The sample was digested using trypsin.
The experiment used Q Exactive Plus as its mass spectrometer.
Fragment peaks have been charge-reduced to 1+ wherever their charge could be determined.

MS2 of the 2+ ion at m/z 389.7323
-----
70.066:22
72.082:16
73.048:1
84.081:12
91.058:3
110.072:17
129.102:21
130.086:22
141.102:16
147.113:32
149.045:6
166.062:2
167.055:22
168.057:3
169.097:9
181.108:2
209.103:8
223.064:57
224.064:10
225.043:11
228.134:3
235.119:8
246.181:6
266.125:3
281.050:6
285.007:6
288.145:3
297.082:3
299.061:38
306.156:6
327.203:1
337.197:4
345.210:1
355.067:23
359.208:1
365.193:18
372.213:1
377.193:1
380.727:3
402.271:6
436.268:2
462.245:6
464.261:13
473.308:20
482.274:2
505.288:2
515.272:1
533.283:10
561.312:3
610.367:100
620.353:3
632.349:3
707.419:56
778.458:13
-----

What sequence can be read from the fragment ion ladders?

Precursor m/z = 389.7323, charge = 2+, neutral mass = 777.450 Da.

y ladder (C-terminus first), start = water + proton (19.018):
y1 147.113: +128.095 = K
y2 246.181: +99.068 = V
y ion 402.271: +156.090 = a gap (could be R, or G + V, in either order)
y ion 473.308: +71.037 = A
y ion 610.367: +137.059 = H
y ion 707.419: +97.052 = P
From the final y ion to the full peptide (MH+): 71.04 = A

Start at 1.007 (a proton) and follow the b series from the N-terminus:
b2 169.097: +168.090 = a gap (could be A + P, in either order)
b3 306.156: +137.059 = H
b4 377.193: +71.037 = A
b ion 533.283: +156.090 = a gap (could be R, or G + V, in either order)
b ion 632.349: +99.066 = V
Delta mass, final b ion to full peptide (MH+ minus water): 128.10 = K

These singly charged ions give only part of the sequence: APHA[156.090 Da]VK.

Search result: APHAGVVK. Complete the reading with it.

GV accounts for the 156.090 gap (calc. 156.090).
The peptide's calculated mass is 777.450 Da.

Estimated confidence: 0.99
Interpreted peaks: 147.113 = y1, 246.181 = y2, 402.271 = y4, 473.308 = y5, 610.367 = y6, 707.419 = y7, 169.097 = b2, 306.156 = b3, 377.193 = b4, 533.283 = b6, 632.349 = b7, 129.102 = y1-H2O, 130.086 = y1-NH3, 288.145 = b3-H2O, 515.272 = b6-H2O, 141.102 = a2, 505.288 = a6, 380.727 = prec-H2O++, 778.458 = prec, 181.108 = internal-HA-CO, 209.103 = internal-HA, 228.134 = internal-AGV, 235.119 = internal-PH, 266.125 = internal-HAG, 327.203 = internal-AGVV, 365.193 = internal-HAGV, 462.245 = internal-PHAGV, 561.312 = internal-PHAGVV, 70.066 = imm P, 72.082 = imm V, 84.081 = imm K-NH3, 110.072 = imm H